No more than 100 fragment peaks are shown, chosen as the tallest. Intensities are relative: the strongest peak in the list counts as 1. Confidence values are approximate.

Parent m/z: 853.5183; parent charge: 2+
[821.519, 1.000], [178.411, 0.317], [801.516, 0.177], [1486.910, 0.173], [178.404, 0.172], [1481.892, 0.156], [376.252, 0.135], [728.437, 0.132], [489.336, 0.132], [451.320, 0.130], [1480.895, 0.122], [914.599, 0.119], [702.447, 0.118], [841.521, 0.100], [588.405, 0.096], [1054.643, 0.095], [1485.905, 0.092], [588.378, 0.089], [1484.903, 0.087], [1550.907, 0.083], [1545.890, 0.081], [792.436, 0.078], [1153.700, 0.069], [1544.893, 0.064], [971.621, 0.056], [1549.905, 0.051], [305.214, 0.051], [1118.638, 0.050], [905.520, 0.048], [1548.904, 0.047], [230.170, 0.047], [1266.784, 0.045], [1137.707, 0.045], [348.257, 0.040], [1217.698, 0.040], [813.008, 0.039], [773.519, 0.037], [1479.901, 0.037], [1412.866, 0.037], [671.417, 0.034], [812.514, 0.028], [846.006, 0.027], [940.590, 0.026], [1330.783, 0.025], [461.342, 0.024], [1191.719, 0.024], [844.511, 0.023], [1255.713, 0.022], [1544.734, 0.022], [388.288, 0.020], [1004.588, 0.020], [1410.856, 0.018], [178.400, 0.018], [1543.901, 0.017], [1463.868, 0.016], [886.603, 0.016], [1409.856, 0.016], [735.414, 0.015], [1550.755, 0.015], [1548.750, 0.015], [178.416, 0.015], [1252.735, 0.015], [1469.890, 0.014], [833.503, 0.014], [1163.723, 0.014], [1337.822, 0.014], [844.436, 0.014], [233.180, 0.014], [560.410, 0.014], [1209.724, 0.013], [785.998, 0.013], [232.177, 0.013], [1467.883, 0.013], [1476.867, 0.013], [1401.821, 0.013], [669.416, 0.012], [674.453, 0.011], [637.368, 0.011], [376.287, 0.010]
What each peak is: 451.320 [y1 +K(+304.21)] | 588.378 [y2 +H] | 735.414 [y3 +M(+15.99)] | 792.436 [y4 +G] | 905.520 [y5 +I] | 1004.588 [y6 +V] | 1217.698 [y8 +VN] | 1330.783 [y9 +I] | 376.252 [b1 +(+304.21)-A] | 489.336 [b2 +I] | 588.405 [b3 +V] | 702.447 [b4 +N] | 801.516 [b5 +V] | 914.599 [b6 +I] | 971.621 [b7 +G] | 1255.713 [b9 +M(+15.99)H] | 671.417 [y3-64] | 728.437 [y4-64] | 841.521 [y5-64] | 940.590 [y6-64] | 1153.700 [y8-64] | 1266.784 [y9-64] | 1191.719 [b9-64] | 348.257 [a1] | 461.342 [a2] | 560.410 [a3] | 674.453 [a4] | 773.519 [a5] | 886.603 [a6] | 821.519 [precursor-64(2+)] | 844.511 [precursor-18(2+)] | 305.214 [intact tag]
Interpretation: (+304.21)-AIVNVIGM(+15.99)HK(+304.21) (confidence 0.99)
Modifications: a TMTpro tag on the N-terminus, oxidation on M8 and a TMTpro tag on K10; Calculated mass: 1705.0206 Da; Share of listed intensity explained: 57%; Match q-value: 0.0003; Neutral mass: 1705.022 Da

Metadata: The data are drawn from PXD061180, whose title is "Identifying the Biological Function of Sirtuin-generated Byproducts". Organism(s): Homo sapiens. Experimental condition: strain: HCT116; material: cell lysate; extract: soluble fraction after 48-58 °C heat gradient; multiplexed treatments: water control, O-acetyl-ADP-ribose, ADP-ribose, nicotinamide, NAD, AMP (1 mM each). Digestion of the proteins employed trypsin. Acquisition details: instrument Orbitrap Fusion Lumos, fragmentation HCD.